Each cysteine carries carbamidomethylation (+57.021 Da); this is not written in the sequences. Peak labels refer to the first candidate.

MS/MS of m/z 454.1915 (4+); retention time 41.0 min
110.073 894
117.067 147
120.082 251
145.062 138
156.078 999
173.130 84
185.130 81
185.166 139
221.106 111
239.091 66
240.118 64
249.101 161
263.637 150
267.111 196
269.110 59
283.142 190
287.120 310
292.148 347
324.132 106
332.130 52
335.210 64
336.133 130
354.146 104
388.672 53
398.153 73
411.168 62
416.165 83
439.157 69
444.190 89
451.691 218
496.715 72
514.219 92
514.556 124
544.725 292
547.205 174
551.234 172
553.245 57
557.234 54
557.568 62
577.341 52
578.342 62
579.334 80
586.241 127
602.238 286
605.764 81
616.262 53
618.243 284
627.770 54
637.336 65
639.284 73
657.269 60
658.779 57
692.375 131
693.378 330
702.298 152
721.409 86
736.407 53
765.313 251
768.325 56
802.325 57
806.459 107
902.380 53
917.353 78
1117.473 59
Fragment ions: 110.073 -> imm(H), 117.067 -> a(2), 120.082 -> imm(F), 145.062 -> b(2), 156.078 -> y(1), 249.101 -> EH-18 internal, 267.111 -> EH internal, 269.110 -> y(2)-18, 287.120 -> y(2), 324.132 -> GEH internal, 332.130 -> AME internal, 336.133 -> SEH-18 internal, 354.146 -> SEH internal, 398.153 -> y(3)-18, 411.168 -> b(4), 416.165 -> y(3), 451.691 -> y(7)^2+, 514.219 -> y(13)^3+, 514.556 -> y(13)^3+ isotope, 544.725 -> y(9)^2+, 547.205 -> y(4), 557.234 -> y(14)^3+, 557.568 -> y(14)^3+ isotope, 586.241 -> y(15)^3+, 602.238 -> y(10)^2+, 618.243 -> y(5), 658.779 -> y(11)^2+, 702.298 -> y(12)^2+, 765.313 -> y(6), 902.380 -> y(7)
ID: GSEHSLDGEHFAMEMH
Posterior probability: 0.99
Alternative assignments: none found
PTMs: none
Mass error: +9.5 ppm
Source protein: Carbonic anhydrase 4 (CA4, P22748)
Precursor neutral mass: 1812.737 Da

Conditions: Sample source (organism): Homo sapiens. Method used for fragmentation: HCD.